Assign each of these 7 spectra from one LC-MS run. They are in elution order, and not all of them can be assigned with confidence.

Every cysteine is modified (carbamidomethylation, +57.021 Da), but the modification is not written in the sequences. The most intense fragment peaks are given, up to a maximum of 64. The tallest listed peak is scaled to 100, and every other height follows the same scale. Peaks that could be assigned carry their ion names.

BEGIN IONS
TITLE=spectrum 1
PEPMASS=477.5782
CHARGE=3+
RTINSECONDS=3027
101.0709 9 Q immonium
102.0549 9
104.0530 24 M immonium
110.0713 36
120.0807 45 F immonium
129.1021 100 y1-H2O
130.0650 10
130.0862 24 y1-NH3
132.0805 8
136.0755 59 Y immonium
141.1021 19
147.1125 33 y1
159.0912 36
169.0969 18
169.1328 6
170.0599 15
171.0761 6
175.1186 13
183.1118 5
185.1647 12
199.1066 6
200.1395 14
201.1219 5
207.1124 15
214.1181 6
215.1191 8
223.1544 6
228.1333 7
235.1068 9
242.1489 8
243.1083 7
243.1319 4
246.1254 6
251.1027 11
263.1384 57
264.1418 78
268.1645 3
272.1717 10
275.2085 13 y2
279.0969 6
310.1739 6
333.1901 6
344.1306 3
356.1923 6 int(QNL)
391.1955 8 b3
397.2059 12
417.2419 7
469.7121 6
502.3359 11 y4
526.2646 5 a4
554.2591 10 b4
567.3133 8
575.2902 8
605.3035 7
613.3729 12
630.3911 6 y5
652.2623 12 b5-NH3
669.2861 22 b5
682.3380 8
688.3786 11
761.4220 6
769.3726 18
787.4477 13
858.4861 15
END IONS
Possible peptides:
* KFDYDMQNLKK with an M+1 precursor	almost certain, 99%
Calculated mass: 1428.7071 Da
Stretches of unproven order: K1-D3, N8-L9

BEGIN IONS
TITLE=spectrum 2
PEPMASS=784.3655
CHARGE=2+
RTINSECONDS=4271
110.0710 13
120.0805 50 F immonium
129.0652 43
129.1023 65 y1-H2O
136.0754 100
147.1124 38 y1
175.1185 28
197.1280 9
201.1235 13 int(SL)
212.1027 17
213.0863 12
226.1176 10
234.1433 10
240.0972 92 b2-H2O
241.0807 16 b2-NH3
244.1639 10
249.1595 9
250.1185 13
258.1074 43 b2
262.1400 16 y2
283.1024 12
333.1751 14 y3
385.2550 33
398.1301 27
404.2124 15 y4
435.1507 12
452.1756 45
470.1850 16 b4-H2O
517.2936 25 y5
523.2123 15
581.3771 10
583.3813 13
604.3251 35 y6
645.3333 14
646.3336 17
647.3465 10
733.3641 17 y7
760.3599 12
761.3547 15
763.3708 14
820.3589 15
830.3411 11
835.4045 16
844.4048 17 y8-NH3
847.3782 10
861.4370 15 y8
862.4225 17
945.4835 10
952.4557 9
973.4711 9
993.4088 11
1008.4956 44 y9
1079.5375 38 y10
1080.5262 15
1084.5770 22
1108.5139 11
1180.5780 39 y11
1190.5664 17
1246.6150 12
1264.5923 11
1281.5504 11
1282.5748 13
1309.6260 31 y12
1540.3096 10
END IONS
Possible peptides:
* EQETAFQESLAADK with an M+1 precursor	almost certain, 99%
Calculated mass: 1565.7209 Da
Stretches of unproven order: E1-Q2

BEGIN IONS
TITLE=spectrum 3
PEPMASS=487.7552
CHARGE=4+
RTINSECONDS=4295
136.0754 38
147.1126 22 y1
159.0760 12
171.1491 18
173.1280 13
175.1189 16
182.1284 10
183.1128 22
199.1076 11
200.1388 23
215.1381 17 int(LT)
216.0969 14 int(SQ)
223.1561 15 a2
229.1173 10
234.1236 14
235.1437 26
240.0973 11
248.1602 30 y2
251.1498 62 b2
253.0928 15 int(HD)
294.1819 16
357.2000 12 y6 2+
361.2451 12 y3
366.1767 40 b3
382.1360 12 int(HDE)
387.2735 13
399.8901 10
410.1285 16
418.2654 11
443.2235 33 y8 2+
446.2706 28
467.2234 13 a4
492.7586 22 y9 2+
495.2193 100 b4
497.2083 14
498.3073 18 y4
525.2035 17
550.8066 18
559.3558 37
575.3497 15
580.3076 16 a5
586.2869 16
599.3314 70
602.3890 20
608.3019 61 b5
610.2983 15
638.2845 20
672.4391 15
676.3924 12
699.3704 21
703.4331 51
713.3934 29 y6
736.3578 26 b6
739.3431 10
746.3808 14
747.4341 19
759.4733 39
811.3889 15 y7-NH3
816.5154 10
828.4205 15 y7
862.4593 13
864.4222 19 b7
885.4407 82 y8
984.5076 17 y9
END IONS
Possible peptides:
* LHDEIQQVVGDSQHLTK with an M+1 precursor	almost certain, 99%
Calculated mass: 1945.9858 Da
Stretches of unproven order: L1-H2, S12-Q13

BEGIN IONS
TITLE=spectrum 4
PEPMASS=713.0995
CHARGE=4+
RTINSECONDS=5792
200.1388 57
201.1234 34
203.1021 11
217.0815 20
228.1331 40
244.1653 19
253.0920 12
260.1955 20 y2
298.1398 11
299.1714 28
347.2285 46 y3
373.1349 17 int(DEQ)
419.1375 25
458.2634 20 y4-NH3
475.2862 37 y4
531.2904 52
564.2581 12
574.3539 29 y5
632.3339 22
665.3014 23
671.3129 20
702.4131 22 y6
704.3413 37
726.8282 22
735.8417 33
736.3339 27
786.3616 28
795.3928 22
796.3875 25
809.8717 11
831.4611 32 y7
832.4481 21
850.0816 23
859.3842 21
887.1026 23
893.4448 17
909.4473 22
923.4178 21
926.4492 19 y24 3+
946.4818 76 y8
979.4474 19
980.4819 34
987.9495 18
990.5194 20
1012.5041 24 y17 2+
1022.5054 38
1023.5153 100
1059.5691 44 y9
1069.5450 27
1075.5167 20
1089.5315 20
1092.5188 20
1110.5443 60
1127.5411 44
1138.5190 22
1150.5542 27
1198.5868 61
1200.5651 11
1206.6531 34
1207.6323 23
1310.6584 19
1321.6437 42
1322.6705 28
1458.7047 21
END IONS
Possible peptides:
* ATESDAHLSHVLEHDFLDEQVQSIK with an M+1 precursor	almost certain, 99%
Calculated mass: 2847.3675 Da
Stretches of unproven order: T2-L8, S9-F16, I24-K25

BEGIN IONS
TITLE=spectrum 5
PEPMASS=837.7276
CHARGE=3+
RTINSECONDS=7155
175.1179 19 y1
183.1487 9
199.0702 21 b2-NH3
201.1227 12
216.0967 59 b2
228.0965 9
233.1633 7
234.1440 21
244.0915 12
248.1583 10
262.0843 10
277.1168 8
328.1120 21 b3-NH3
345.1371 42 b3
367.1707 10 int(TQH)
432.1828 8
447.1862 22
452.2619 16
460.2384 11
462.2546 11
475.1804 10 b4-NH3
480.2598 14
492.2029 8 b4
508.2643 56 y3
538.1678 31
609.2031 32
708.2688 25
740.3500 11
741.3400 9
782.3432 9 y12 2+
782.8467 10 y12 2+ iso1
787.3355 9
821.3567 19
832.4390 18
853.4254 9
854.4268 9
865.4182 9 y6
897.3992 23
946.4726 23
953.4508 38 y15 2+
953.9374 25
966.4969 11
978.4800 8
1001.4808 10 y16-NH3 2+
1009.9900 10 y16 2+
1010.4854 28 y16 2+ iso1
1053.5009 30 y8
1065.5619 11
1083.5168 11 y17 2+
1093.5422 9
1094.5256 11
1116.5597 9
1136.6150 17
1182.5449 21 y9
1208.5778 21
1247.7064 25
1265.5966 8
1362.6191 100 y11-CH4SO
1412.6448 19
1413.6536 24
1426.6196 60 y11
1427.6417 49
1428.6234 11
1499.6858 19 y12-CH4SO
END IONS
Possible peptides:
* TNEFILTQHPM(+15.99)ESTIEDFWR with an M+1 precursor	almost certain, 98%
Calculated mass: 2509.1584 Da
Stretches of unproven order: T1-N2, L6-Q8, P10-M11, S13-T14, I15-D17, F18-W19

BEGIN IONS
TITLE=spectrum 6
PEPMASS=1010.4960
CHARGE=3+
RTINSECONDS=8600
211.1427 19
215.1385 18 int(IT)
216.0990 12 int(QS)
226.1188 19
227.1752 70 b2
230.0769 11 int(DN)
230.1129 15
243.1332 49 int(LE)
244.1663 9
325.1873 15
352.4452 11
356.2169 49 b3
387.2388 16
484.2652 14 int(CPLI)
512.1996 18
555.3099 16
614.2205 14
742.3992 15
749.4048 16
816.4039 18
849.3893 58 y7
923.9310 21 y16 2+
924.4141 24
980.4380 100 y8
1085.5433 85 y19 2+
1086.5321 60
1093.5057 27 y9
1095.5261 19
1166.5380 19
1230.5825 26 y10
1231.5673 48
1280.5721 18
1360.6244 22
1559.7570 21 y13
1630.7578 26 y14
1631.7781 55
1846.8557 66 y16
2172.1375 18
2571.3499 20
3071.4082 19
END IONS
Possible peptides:
* ILELDNCPLITDASLEHLMGCQSLER with an M+2 precursor	more likely than not, 80%
* ILELDN(+0.98)CPLITDASLEHLMGCQSLER with an M+1 precursor	less likely, 5%
The 1 Da shift has two readings: isotope or deamidation.

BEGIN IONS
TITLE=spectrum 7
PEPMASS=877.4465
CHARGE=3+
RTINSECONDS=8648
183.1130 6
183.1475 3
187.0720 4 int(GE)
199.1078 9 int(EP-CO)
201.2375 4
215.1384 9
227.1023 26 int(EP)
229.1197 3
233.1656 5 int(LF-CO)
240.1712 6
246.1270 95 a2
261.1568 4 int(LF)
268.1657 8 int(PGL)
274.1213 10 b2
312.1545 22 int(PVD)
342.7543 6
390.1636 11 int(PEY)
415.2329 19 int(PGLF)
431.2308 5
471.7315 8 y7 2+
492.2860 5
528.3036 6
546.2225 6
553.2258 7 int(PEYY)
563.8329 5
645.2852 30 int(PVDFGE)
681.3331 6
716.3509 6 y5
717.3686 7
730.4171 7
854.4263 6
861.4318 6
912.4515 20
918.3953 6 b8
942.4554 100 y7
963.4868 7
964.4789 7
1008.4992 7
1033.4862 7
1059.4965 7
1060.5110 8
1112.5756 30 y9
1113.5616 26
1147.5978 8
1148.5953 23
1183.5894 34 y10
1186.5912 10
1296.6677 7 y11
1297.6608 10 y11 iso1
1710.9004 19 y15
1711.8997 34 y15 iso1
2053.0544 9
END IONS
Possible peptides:
* CLPVDFGEPGLFIAGIPEYYKDK with an M+2 precursor	highly likely, 90%
Calculated mass: 2627.2982 Da
Stretches of unproven order: C1-L2, P3-E8, P9-F12, G15-I16, P17-E18, Y19-K23

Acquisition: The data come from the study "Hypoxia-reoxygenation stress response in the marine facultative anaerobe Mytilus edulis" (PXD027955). The sample was prepared from Mytilus edulis. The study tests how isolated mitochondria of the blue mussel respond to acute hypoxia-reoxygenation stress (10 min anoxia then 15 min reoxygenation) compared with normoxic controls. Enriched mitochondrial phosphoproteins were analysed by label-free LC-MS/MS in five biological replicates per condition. Sample details: material: digestive gland mitochondria; extract: phosphoprotein enrichment; treatment: hypoxia-reoxygenation (10 min anoxia, 15 min reoxygenation). Enzymatic digestion was performed using trypsin. Spectra were acquired on Q Exactive.